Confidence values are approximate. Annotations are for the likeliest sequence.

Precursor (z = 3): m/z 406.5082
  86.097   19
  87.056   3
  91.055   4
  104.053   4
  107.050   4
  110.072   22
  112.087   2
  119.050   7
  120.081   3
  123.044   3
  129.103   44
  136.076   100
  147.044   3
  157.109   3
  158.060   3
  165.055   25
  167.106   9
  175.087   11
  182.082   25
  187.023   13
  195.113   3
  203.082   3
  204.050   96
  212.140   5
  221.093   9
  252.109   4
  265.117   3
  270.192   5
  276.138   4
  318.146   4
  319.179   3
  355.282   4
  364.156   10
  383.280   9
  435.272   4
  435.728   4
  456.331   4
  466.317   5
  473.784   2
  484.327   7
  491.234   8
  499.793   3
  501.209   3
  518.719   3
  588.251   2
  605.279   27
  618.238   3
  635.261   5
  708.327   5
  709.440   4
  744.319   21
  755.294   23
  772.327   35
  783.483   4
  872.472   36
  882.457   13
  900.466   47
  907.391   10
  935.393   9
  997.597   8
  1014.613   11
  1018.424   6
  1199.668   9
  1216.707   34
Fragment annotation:
m/z 87.056: N immonium
m/z 104.053: M immonium
m/z 110.072: H immonium
m/z 136.076: Y immonium
m/z 182.082: y_1
m/z 212.140: b_2-CH4SO
m/z 252.109: b_4-H2O++
m/z 265.117: y_2-H2O
m/z 276.138: b_2
m/z 518.719: b_9++
m/z 618.238: b_6-NH3
m/z 635.261: b_6
m/z 708.327: b_7-CH4SO
m/z 755.294: b_7-NH3
m/z 772.327: b_7
m/z 907.391: a_8
m/z 935.393: b_8
m/z 1018.424: b_9-H2O
What it could be:
* KM[Oxidation]MNGGHYTY [90%]
* KMM[Oxidation]NGGHYTY [10%]
The fragments leave the site open.
Mods: oxidation on M2
Backbone bonds with an ion: 5 of 9
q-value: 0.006
Protein match: Parkinson disease protein 7 (PARK7, Q99497)
Residues: 132-141
Taxon: Homo sapiens
Stretches of unproven order: K1-M2, M3-G6

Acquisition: Material from Homo sapiens was analysed. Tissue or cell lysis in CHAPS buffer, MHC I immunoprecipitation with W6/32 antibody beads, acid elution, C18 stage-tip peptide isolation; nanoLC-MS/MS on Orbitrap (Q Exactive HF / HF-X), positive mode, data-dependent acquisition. Experimental condition: extract: MHC class I immunoprecipitated peptides. No protease was added before measurement.